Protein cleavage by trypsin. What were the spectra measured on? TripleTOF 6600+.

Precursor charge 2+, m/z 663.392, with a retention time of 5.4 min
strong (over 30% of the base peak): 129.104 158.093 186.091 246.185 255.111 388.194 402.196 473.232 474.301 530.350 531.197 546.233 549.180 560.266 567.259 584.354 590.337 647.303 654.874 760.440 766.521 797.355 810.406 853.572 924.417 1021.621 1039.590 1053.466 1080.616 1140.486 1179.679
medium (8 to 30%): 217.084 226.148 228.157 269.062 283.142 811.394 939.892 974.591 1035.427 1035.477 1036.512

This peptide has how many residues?
It contains 13 residues.

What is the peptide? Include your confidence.
SAKDASPKPVVVK
Certainty: 0.99

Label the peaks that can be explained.
y2 +VK = 246.19; y7 = 766.52; y11²⁺ = 584.35; b4 = 402.20; b5 +A = 473.23; b6 +S = 560.27; b11 = 1080.62; b12 +V = 1179.68; b12²⁺ = 590.34; y10-H2O = 1021.62; p-NH3²⁺ = 654.87